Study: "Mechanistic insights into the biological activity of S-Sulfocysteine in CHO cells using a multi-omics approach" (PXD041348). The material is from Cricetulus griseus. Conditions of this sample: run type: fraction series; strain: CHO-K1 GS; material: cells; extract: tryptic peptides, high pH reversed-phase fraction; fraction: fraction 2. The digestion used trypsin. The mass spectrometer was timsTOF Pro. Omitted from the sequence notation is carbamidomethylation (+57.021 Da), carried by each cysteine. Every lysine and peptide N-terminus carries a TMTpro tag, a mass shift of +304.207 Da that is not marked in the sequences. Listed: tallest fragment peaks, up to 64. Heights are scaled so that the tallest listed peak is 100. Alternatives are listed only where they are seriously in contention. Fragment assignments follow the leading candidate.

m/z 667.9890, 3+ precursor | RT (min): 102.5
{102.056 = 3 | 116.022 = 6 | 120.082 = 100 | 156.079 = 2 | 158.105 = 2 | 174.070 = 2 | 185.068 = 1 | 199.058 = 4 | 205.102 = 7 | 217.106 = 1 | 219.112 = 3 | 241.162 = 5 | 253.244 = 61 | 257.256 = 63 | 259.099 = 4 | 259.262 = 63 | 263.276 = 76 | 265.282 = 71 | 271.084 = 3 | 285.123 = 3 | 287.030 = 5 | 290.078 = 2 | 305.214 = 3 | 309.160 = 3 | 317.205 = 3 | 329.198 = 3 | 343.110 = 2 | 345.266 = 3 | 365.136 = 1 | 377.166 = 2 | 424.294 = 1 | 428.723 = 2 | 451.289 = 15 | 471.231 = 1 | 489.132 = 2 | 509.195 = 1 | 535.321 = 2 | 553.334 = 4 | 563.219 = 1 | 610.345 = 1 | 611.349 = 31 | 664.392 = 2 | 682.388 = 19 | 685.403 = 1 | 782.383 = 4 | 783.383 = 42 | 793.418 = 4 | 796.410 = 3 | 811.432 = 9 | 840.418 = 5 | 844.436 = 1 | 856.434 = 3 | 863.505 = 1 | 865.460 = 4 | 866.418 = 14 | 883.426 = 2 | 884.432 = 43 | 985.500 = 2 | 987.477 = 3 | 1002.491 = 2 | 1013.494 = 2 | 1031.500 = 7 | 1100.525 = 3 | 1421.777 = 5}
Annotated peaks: 120.082 F immonium, 884.432 b5, 783.383 b4, 611.349 y2, 682.388 y3, 866.418 b5-H2O, 811.432 y4, 1031.500 b6, 793.418 y4-H2O, 553.334 b2, 856.434 a5, 305.214 tag ion, 102.056 E immonium, 1100.525 y6-H2O, 535.321 b2-H2O, 1013.494 b6-H2O
Matches:
1) FTDDTFCEACK: 0.99
Modified residues: only the fixed ones; Formula: C74[13C]14H134N16[15N]4O28S2; Monoisotopic mass: 2000.9469 Da; Precursor mass error: -0.9 ppm; Cleavages seen: 7 of 10; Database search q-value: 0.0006; Observed mass: 2000.945 Da